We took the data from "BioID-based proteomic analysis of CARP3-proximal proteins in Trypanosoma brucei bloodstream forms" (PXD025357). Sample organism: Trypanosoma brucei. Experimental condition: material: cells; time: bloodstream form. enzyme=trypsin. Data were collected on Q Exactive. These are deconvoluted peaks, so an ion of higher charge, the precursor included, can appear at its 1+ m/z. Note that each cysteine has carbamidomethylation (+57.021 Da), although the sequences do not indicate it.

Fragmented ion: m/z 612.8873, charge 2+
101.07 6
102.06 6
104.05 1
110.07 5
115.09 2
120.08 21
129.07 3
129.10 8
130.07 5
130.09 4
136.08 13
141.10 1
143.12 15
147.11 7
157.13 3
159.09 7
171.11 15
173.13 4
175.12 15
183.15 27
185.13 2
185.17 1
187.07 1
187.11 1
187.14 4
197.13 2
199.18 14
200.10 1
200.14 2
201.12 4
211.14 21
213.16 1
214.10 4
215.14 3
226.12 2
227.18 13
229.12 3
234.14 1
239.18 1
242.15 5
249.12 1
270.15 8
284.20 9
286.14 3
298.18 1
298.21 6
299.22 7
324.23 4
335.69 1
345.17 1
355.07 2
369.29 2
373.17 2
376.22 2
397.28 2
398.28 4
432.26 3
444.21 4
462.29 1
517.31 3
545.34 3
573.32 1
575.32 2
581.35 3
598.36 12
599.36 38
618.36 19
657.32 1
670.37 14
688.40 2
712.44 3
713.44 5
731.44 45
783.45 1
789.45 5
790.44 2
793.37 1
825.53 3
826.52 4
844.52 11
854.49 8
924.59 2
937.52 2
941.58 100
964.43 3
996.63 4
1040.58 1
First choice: GIIPILTTLQR (confidence 99%)
Monoisotopic mass: 1223.7602 Da
Mass error: -0.1 ppm
Intensity explained: 40%
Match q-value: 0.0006
Organism: Trypanosoma brucei
Precursor neutral mass: 1223.760 Da
Order taken from the database: G1-I2, T8-Q10
Labelled peaks: y1 = 175.12 | y4 = 517.31 | y5 = 618.36 | y6 = 731.44 | y7 = 844.52 | y8 = 941.58 | b2 = 171.11 | b3 = 284.20 | y7-H2O = 826.52 | y8-H2O^2+ = 462.29 | a2 = 143.12 | internal-IIP = 324.23 | immonium Q = 101.07